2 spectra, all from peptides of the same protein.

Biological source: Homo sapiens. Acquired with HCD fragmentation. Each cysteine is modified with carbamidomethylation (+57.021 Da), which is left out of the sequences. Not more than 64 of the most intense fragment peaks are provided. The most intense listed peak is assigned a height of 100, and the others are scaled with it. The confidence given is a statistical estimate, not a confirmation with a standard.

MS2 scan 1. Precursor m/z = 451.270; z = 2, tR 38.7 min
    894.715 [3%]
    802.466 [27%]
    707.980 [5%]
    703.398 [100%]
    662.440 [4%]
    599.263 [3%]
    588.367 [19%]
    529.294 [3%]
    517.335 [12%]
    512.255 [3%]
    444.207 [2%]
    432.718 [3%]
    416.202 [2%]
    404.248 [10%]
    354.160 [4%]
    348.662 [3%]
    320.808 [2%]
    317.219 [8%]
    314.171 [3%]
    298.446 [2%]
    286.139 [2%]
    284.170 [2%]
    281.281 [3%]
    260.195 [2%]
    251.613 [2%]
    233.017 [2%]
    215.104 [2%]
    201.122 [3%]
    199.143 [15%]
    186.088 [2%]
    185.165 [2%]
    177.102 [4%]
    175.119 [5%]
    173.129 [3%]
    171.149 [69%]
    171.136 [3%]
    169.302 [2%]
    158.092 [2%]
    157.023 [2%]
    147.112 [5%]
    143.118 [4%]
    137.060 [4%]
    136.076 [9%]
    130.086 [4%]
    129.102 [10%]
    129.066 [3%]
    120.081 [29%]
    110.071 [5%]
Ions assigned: y1 = 147.11, y2 = 260.20, y3 = 317.22, y4 = 404.25, y5 = 517.34, y6 = 588.37, y7 = 703.40, y8 = 802.47, b2 = 199.14, b3 = 314.17, y1-H2O = 129.10, y1-NH3 = 130.09, a2 = 171.15, int. LS-CO = 173.13, int. LS = 201.12, int. VD = 215.10, int. VDA = 286.14
Rank 1: VVDALSGLK
Confidence: 0.99

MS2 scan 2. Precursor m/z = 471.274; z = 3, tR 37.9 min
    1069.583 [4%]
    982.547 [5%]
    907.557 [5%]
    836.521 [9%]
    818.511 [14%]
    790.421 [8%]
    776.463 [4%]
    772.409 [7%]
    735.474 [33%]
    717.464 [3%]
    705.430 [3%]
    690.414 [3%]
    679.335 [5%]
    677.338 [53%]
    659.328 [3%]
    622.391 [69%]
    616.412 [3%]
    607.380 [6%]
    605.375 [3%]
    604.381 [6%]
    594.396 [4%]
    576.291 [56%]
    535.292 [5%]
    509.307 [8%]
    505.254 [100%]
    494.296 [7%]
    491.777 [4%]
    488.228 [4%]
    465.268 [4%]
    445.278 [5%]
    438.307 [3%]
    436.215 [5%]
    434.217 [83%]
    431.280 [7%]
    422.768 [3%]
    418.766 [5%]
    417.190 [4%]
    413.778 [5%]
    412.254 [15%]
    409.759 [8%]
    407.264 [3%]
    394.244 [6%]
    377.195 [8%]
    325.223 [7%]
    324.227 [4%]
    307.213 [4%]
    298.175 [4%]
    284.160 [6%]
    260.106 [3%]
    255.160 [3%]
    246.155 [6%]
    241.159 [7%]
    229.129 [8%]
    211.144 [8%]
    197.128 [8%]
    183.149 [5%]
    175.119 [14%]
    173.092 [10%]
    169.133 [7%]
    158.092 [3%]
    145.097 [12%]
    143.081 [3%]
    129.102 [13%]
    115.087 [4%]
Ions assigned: y1 = 175.12, y2 = 246.16, y3 = 377.20, y4 = 434.22, y5 = 505.25, y6 = 576.29, y7 = 677.34, y8 = 790.42, b3 = 325.22, b4 = 412.25, b5 = 509.31, b5++ = 255.16, b6 = 622.39, b7 = 735.47, b8 = 836.52, b8++ = 418.77, b9 = 907.56, y1-NH3 = 158.09, y2-NH3 = 229.13, y4-NH3 = 417.19, y5-NH3 = 488.23, y7-H2O = 659.33, y8-H2O = 772.41, y10-H2O = 982.55, y10-H2O++ = 491.78, y11-H2O = 1069.58, y11-H2O++ = 535.29, b3-H2O = 307.21, b4-H2O = 394.24, b6-H2O = 604.38, b7-H2O = 717.46, b8-H2O = 818.51, b8-H2O++ = 409.76, b9-H2O++ = 445.28, a6 = 594.40, parent-H2O+++ = 465.27, int. AA-CO = 115.09, int. AA = 143.08, int. TA-CO = 145.10, int. PV-CO = 169.13, int. TA = 173.09, int. PL-CO = 183.15, int. PV = 197.13, int. PL = 211.14, int. AGM = 260.11, int. PVS = 284.16, int. SPL = 298.18, int. PLL = 324.23, int. PVSPL = 494.30, int. PVSPLL = 607.38
Rank 1: KPVSPLLTAAGMAR
Confidence: 0.99

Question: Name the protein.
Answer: Creatine kinase U-type, mitochondrial (CKMT1A, P12532).

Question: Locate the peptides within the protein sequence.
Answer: VVDALSGLK (191-199), KPVSPLLTAAGMAR (229-242).

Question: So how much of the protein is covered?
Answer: A total of 23 of 417 residues (6%).